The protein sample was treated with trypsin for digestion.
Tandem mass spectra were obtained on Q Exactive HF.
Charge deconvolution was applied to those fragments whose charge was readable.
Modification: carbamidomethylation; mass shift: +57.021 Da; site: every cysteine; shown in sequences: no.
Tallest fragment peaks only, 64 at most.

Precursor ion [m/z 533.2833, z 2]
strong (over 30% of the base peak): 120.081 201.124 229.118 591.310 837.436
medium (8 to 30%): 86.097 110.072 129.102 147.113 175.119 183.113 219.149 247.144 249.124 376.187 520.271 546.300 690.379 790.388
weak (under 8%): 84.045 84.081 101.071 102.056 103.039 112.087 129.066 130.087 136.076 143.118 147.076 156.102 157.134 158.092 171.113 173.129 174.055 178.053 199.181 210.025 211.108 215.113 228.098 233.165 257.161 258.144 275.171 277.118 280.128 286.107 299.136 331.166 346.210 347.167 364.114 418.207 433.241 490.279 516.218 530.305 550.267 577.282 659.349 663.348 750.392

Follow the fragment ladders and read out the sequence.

Converting the precursor at m/z 533.2833 (2+) to neutral mass gives 1064.552 Da.

y series, C-terminal residue first, counted from water plus a proton (19.018):
y1 147.113: +128.095 = K
y2 275.171: +128.058 = Q
y3 346.210: +71.039 = A
y4 433.241: +87.031 = S
y5 520.271: +87.030 = S
y6 591.310: +71.039 = A
y7 690.379: +99.069 = V
Interval from the last y ion to the full peptide (MH+): 375.18 = a gap, not read here

We read the b series from the N-terminus, starting from a proton (1.007):
b2 229.118: +228.111 = possibly D + L/I, or E + V, or M + P (order not shown)
b3 376.187: +147.069 = F

These steps get as far as {228.111}FVASSAQK, leaving the gaps open.

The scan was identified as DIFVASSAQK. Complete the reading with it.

228.111 = DI (calculated 228.111)
The whole peptide comes to 1064.550 Da, against 1064.552 measured.

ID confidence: almost certain, 99%
Marked peaks: y1 (147.113), y2 (275.171), y3 (346.210), y4 (433.241), y5 (520.271), y6 (591.310), y7 (690.379), b2 (229.118), b3 (376.187), y1-H2O (129.102), y1-NH3 (130.087), y2-H2O (257.161), y2-NH3 (258.144), b2-H2O (211.108), a2 (201.124), internal VA-CO (143.118), internal VA (171.113), internal FV-CO (219.149), internal FV (247.144), imm(Q-NH3) (84.045), imm(K-NH3) (84.081), imm(L/I) (86.097), imm(Q) (101.071), imm(F) (120.081)